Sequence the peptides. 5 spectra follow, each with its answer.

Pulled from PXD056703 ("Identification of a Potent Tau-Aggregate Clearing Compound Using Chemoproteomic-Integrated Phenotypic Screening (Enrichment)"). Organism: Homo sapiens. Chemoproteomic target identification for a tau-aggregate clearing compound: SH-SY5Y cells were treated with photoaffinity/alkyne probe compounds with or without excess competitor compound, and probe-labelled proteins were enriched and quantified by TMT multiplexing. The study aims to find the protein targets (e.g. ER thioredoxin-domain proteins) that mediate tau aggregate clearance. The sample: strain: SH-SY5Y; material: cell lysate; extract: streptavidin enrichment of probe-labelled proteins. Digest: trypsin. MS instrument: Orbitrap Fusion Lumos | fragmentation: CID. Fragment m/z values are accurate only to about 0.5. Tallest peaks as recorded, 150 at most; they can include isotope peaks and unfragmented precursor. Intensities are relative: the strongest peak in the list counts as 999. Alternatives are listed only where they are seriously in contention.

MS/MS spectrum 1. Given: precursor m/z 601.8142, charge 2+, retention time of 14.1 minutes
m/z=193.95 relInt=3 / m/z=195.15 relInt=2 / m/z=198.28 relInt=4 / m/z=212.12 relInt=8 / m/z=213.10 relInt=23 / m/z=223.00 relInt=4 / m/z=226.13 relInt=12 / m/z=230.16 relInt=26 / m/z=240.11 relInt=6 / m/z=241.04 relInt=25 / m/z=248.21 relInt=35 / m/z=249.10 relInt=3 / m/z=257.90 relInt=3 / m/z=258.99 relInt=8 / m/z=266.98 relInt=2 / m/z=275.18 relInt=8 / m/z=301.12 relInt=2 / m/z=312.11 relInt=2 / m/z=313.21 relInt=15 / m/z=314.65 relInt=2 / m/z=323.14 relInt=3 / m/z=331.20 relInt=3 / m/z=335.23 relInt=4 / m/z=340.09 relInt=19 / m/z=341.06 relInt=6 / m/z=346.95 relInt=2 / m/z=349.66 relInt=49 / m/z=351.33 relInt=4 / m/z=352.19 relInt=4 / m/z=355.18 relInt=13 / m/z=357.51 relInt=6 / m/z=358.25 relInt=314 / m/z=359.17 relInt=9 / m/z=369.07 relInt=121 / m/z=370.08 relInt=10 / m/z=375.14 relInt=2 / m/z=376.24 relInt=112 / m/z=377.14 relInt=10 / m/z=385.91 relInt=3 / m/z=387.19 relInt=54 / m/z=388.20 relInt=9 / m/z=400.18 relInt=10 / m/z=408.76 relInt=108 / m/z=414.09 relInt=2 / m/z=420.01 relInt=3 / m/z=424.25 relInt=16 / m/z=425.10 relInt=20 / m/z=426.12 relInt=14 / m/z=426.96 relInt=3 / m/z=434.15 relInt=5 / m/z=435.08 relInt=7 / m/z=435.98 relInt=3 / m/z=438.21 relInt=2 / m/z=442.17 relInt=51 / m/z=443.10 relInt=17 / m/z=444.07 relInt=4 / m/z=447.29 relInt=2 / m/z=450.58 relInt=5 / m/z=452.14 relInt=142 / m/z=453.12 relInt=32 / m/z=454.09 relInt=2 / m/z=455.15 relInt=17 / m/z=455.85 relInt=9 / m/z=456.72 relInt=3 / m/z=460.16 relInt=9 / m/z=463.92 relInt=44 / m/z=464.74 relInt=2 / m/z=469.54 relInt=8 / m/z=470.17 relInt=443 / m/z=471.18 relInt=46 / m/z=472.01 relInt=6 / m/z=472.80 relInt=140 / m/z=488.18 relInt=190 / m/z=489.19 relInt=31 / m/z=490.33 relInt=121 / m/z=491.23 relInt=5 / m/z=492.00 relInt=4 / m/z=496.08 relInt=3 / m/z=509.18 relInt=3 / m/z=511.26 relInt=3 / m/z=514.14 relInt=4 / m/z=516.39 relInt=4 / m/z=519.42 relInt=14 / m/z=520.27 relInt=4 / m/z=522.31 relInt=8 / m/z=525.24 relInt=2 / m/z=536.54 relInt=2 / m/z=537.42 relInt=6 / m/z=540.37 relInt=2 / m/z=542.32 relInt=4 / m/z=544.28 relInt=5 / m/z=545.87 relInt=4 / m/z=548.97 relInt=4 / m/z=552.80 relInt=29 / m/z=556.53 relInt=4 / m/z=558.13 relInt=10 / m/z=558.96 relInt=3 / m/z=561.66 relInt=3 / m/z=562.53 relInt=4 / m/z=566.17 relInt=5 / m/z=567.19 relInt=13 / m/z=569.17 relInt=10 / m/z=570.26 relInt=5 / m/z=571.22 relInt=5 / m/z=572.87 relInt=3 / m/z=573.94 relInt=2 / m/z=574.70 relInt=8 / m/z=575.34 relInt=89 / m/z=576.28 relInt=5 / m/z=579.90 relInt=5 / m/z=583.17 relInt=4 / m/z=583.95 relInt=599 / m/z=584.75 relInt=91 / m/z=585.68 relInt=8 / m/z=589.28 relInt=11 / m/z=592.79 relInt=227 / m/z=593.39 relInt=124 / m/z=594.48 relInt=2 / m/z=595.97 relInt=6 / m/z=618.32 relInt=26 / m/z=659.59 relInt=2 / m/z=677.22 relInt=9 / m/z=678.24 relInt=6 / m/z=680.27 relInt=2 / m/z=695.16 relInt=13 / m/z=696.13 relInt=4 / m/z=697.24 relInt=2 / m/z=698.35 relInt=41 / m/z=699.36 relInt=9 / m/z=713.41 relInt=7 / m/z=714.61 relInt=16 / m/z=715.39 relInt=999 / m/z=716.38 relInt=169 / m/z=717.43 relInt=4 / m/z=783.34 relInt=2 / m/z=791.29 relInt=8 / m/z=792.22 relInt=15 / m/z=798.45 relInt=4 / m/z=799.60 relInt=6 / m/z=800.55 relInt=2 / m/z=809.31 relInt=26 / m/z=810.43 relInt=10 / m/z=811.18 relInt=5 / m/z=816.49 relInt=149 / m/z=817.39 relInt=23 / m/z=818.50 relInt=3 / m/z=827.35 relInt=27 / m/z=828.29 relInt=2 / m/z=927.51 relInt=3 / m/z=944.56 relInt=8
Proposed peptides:
* EEQTPQNK[TMT6plex] [99%]
Precursor mass error: -0.3 ppm
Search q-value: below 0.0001
Peak labels:
- 241.04: b2-H2O
- 358.25: y1-H2O or y4++
- 369.07: b3-H2O
- 376.24: y1
- 377.14: y1 13C
- 387.19: b3
- 388.20: b3 13C
- 408.76: y5++
- 463.92: y6-H2O++
- 470.17: b4-H2O
- 472.80: y6++
- 488.18: b4
- 489.19: b4 13C
- 490.33: y2
- 491.23: y2 13C
- 592.79: parent-H2O++
- 618.32: y3
- 698.35: y4-NH3
- 699.36: y4-NH3 13C
- 715.39: y4
- 716.38: y4 13C
- 809.31: b7-H2O
- 810.43: b7-H2O 13C
- 816.49: y5
- 817.39: y5 13C
- 827.35: b7
- 828.29: b7 13C

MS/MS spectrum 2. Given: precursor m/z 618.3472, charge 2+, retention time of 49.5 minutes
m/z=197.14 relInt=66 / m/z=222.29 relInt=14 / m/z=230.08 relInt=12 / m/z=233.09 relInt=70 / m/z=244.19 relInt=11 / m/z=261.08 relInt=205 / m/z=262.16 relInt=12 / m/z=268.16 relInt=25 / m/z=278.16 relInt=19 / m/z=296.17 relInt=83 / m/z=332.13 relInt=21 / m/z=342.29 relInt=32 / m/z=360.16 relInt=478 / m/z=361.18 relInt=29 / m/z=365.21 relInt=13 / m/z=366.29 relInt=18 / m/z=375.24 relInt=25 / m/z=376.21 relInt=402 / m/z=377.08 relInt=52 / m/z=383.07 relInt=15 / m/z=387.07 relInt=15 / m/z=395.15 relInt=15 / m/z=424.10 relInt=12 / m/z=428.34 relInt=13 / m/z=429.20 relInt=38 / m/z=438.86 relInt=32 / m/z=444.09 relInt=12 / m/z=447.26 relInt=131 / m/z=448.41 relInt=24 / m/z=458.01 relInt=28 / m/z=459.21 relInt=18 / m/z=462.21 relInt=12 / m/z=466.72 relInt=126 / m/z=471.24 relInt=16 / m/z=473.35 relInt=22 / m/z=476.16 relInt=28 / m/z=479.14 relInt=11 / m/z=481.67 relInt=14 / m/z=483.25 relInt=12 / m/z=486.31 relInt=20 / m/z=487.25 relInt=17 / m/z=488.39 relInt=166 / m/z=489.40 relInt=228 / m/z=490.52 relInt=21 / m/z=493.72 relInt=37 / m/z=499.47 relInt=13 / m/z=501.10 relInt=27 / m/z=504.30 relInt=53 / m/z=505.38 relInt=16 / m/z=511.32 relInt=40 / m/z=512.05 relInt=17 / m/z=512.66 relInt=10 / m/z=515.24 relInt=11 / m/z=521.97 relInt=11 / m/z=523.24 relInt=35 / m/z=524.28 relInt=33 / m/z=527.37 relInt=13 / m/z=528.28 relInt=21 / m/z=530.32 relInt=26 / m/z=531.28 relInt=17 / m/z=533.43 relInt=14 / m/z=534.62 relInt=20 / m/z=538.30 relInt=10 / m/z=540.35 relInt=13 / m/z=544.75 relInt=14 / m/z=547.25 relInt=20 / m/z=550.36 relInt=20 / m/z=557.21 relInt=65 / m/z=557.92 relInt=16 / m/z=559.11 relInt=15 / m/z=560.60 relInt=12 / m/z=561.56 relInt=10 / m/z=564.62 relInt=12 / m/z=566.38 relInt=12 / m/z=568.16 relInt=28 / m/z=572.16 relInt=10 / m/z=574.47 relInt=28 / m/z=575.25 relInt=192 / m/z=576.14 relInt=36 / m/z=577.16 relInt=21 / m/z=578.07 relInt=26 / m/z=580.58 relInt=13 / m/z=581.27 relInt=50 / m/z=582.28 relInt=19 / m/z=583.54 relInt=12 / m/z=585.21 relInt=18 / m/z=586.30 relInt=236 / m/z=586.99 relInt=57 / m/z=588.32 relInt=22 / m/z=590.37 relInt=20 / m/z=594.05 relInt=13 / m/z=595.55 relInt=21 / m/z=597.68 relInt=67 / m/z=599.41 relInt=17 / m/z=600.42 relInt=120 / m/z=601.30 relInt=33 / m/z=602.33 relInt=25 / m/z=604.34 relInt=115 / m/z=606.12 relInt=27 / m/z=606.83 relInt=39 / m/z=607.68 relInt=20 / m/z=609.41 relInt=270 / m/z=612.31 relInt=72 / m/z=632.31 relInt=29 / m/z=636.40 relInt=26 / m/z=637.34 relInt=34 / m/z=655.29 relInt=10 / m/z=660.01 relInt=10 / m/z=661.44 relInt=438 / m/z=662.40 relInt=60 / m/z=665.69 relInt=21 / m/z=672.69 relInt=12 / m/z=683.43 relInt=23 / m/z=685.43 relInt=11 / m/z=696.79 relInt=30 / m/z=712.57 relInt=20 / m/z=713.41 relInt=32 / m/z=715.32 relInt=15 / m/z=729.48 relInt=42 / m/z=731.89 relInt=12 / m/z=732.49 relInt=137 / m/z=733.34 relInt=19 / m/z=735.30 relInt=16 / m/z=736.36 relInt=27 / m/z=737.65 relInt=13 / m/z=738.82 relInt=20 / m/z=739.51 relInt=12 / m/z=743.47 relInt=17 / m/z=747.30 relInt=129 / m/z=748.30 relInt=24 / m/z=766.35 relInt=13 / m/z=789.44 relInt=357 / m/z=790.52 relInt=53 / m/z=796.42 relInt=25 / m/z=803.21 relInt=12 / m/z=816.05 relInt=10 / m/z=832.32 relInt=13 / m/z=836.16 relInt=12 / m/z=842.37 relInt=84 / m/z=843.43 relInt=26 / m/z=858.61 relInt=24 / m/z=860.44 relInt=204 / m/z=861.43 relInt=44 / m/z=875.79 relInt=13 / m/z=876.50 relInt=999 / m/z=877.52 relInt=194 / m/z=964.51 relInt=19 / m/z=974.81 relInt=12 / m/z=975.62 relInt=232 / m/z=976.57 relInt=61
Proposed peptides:
* M[Oxidation]LVSGAGDIK[TMT6plex] [99%]
Precursor mass error: +0.4 ppm
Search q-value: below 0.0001
Peak labels:
- 233.09: a2
- 261.08: b2
- 332.13: a3
- 360.16: b3
- 361.18: b3 13C
- 376.21: y1
- 377.08: y1 13C
- 429.20: b4-H2O
- 447.26: b4
- 448.41: b4 13C
- 488.39: y8++
- 489.40: y2
- 490.52: y2 13C
- 504.30: b5
- 505.38: b5 13C
- 557.21: b6-H2O
- 575.25: b6
- 576.14: b6 13C
- 586.30: y3-H2O
- 604.34: y3
- 609.41: parent-H2O++
- 632.31: b7
- 661.44: y4
- 662.40: y4 13C
- 732.49: y5
- 733.34: y5 13C
- 747.30: b8
- 748.30: b8 13C
- 789.44: y6
- 790.52: y6 13C
- 842.37: b9-H2O
- 843.43: b9-H2O 13C
- 860.44: b9
- 861.43: b9 13C
- 876.50: y7
- 877.52: y7 13C
- 975.62: y8
- 976.57: y8 13C

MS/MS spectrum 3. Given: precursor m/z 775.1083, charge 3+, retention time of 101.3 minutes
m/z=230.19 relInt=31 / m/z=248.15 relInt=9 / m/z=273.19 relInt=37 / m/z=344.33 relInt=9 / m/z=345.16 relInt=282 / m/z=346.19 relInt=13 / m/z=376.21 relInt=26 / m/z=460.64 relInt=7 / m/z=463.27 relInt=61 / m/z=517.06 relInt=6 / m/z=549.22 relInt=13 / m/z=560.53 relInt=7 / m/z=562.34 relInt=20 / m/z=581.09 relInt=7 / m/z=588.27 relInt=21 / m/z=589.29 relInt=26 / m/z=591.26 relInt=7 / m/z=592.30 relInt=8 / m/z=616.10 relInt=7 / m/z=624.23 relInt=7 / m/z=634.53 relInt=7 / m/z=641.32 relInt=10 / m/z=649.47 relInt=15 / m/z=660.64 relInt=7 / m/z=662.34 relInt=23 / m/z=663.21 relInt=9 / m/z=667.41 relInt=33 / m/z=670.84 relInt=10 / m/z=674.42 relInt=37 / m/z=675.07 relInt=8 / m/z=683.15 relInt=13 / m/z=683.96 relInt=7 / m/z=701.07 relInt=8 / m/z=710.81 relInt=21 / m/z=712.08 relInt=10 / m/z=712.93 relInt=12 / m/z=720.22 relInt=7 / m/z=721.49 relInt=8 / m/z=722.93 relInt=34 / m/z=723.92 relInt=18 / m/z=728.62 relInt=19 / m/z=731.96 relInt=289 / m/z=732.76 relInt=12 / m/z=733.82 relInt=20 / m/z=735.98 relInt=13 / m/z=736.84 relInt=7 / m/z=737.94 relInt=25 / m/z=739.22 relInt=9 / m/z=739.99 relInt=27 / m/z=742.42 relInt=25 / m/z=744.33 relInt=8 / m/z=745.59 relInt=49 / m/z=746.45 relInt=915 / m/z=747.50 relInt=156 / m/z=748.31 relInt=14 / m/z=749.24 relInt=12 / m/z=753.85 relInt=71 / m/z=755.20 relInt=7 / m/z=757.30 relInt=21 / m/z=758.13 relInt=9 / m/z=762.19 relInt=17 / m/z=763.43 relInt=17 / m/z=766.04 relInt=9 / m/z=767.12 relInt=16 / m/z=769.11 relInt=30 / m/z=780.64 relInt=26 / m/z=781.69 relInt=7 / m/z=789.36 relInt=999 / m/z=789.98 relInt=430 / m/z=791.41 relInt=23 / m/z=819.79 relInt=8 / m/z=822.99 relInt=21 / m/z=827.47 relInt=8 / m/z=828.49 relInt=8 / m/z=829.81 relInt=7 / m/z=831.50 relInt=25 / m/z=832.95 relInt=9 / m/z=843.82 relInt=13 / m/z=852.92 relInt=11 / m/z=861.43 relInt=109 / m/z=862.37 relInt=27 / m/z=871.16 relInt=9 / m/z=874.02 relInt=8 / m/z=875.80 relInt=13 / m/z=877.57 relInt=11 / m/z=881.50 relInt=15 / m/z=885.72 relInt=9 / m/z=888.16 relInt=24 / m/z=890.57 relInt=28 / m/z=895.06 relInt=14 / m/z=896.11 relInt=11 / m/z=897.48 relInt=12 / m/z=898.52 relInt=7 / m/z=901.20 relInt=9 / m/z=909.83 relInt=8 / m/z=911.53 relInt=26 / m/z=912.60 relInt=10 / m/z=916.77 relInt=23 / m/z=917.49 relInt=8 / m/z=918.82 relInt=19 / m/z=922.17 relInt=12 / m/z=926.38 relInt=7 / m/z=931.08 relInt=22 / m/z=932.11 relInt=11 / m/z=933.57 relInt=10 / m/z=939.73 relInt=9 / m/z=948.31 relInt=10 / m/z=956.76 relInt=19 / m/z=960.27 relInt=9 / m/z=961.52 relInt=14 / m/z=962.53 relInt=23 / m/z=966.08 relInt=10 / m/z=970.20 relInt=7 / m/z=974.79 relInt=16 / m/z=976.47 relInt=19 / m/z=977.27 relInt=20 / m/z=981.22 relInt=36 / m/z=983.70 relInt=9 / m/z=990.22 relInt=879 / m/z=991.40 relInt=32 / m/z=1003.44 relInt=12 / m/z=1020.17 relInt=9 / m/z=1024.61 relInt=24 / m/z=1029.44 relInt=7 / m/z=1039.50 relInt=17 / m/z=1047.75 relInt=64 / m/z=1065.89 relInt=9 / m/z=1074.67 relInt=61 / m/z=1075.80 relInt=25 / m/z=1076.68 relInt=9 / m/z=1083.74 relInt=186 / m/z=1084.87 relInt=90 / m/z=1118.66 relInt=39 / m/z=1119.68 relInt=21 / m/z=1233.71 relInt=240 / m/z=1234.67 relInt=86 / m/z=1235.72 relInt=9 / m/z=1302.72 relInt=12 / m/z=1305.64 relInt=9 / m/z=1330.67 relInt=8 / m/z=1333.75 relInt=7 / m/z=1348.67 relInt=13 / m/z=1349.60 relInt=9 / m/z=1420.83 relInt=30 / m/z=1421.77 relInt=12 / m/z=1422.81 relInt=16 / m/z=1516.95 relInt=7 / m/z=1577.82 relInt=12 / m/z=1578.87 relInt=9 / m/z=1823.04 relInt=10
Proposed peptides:
* [TMT6plex]-N[Deamidated]GFIQSLK[TMT6plex]DDPSVSK[TMT6plex] [98%]
Precursor mass error: -0.4 ppm
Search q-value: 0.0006
Peak labels:
- 345.16: b1
- 376.21: y1
- 463.27: y2
- 662.34: b4
- 663.21: b4 13C
- 667.41: y8++
- 674.42: b8++
- 722.93: b9-H2O++
- 731.96: b9++
- 746.45: y5
- 747.50: y5 13C
- 769.11: parent-H2O+++
- 789.36: b10++
- 831.50: y11++
- 861.43: y6
- 862.37: y6 13C
- 888.16: y12++
- 931.08: b13++
- 981.22: y14-H2O++
- 990.22: y14++

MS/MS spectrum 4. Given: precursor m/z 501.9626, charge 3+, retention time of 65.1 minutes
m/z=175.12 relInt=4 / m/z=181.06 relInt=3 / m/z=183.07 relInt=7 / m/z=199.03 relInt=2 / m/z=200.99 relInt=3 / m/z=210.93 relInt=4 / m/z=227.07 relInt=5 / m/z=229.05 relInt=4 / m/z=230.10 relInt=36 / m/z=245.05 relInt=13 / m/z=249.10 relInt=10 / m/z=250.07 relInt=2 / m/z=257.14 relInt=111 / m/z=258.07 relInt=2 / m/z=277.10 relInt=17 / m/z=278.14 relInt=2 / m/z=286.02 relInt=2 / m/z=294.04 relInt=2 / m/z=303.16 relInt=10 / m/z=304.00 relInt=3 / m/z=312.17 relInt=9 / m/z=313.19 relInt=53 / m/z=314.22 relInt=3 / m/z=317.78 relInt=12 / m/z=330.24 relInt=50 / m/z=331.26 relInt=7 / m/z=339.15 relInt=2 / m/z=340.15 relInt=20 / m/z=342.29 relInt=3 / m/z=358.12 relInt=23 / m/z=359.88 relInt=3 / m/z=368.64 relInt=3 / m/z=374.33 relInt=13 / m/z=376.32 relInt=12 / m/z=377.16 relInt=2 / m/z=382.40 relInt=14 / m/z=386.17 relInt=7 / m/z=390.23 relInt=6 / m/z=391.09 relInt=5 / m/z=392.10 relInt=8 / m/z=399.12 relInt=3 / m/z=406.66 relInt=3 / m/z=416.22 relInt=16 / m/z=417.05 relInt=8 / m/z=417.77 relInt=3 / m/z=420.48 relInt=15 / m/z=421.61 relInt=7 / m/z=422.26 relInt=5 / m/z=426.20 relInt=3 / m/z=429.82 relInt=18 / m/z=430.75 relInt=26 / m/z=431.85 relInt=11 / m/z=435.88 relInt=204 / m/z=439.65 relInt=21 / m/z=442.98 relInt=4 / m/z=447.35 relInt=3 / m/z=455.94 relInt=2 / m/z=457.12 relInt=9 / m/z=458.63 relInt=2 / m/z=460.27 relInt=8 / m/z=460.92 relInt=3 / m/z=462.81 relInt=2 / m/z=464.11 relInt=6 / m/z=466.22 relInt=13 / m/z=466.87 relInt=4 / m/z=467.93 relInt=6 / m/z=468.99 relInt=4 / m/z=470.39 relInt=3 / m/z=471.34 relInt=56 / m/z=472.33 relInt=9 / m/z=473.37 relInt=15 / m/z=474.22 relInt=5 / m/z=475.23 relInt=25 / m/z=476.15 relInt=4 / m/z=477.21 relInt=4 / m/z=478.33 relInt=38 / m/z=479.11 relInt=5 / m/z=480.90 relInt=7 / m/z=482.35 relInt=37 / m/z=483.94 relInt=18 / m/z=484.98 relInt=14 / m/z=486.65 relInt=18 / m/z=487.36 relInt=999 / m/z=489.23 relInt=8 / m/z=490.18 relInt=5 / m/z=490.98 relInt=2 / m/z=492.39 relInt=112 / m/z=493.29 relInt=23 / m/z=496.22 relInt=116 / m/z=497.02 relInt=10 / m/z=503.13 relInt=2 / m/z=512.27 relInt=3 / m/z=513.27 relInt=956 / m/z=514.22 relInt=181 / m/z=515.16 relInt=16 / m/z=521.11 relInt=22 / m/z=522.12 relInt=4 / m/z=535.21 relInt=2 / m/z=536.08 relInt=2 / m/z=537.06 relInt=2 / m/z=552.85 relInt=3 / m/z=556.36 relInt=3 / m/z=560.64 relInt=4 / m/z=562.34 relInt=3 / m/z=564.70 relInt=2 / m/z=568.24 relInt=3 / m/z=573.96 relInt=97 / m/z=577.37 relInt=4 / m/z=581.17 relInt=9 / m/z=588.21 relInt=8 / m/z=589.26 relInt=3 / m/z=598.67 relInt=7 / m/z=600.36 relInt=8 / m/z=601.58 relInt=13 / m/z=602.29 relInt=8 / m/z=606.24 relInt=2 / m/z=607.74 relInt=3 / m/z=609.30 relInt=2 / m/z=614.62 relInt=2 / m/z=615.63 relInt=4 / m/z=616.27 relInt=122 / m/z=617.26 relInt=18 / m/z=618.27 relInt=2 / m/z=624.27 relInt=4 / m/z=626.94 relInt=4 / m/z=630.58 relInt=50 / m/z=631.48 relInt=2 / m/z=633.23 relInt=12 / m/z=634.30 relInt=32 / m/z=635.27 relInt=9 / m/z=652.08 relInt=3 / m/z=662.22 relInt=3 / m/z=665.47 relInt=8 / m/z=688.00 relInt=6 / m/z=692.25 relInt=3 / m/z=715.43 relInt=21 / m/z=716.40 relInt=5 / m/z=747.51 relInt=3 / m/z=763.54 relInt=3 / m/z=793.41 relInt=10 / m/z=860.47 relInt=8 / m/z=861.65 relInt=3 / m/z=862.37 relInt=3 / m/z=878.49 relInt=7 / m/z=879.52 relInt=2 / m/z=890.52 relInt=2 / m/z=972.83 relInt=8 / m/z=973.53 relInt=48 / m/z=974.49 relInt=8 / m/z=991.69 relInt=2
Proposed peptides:
* EDLYLK[TMT6plex]PIQR [99%]
Precursor mass error: +0.0 ppm
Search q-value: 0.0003
Peak labels:
- 257.14: y4++
- 330.24: a3
- 358.12: b3
- 435.88: y5++
- 487.36: b6-H2O++
- 492.39: y6++
- 513.27: y4
- 514.22: y4 13C
- 521.11: b4
- 522.12: b4 13C
- 573.96: y7++
- 616.27: b5-H2O
- 617.26: b5-H2O 13C
- 630.58: y8++
- 634.30: b5
- 635.27: b5 13C
- 973.53: b6-H2O
- 974.49: b6-H2O 13C

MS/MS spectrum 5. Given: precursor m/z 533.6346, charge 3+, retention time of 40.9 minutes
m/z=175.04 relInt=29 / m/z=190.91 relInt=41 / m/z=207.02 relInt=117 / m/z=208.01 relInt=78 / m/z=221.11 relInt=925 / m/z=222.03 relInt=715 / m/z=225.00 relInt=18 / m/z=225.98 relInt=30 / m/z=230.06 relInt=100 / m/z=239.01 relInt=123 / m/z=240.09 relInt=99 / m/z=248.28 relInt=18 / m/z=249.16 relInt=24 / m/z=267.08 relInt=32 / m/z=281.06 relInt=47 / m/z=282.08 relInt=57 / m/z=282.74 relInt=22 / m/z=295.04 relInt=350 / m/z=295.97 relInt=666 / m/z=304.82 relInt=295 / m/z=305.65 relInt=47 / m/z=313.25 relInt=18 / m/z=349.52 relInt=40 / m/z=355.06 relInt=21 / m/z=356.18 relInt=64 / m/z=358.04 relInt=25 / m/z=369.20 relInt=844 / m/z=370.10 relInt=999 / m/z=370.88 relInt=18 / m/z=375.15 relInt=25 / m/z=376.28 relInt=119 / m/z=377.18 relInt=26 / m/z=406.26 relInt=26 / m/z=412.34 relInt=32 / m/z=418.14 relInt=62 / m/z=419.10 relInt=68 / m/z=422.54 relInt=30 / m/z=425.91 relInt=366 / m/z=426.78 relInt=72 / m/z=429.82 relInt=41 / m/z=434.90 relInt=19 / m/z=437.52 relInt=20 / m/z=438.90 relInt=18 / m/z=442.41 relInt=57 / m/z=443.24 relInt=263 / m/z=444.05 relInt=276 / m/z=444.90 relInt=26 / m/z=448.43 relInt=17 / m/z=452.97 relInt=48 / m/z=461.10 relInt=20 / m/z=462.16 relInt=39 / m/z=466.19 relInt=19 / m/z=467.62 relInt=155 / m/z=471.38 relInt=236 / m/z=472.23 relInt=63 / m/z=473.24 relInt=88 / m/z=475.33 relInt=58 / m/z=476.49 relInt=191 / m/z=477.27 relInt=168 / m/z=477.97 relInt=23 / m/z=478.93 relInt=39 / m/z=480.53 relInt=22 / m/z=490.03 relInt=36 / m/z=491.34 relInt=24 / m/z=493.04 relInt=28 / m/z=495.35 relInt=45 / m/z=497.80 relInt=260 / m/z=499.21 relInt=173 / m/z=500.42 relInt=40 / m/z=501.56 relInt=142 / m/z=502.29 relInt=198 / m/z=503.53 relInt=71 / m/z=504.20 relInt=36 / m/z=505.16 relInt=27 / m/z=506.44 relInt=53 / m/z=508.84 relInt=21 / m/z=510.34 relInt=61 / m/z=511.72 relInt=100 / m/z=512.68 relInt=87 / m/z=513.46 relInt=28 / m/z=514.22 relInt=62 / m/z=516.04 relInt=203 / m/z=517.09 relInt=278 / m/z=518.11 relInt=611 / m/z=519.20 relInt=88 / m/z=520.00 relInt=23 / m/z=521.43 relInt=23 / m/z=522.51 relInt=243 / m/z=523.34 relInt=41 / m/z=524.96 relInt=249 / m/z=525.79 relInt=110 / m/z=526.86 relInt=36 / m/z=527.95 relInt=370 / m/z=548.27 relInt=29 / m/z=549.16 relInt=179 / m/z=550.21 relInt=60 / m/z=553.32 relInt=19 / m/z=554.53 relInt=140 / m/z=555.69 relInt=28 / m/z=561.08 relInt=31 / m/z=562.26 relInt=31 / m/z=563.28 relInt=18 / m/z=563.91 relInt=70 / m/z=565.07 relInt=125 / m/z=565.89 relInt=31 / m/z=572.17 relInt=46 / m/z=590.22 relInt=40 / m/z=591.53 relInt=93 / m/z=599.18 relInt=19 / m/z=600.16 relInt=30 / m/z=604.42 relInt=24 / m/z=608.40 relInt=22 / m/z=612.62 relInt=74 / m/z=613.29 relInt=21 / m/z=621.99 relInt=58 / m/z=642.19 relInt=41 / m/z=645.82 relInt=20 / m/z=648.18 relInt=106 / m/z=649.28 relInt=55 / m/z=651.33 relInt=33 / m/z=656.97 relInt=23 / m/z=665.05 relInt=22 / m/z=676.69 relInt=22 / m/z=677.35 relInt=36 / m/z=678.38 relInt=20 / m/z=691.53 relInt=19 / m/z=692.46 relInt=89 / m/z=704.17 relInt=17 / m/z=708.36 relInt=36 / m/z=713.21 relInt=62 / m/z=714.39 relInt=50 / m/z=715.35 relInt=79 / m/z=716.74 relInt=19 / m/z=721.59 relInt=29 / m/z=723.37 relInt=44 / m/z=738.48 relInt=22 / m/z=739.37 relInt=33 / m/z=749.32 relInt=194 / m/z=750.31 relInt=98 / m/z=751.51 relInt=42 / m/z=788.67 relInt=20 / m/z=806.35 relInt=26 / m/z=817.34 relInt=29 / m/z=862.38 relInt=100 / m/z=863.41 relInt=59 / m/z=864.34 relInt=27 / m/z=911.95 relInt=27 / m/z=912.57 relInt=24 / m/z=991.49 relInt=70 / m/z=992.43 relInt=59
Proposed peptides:
* K[TMT6plex]LHELTVMQDR [90%]
Precursor mass error: +0.4 ppm
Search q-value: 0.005
Peak labels:
- 175.04: y1
- 304.82: b3++
- 369.20: b4++
- 418.14: y3
- 425.91: b5++
- 443.24: a2
- 471.38: b2
- 472.23: b2 13C
- 476.49: b6++
- 527.95: parent-H2O+++
- 549.16: y4
- 550.21: y4 13C
- 565.07: y9++
- 591.53: b8++
- 608.40: b3
- 648.18: y5
- 649.28: y5 13C
- 749.32: y6
- 750.31: y6 13C
- 862.38: y7
- 863.41: y7 13C
- 991.49: y8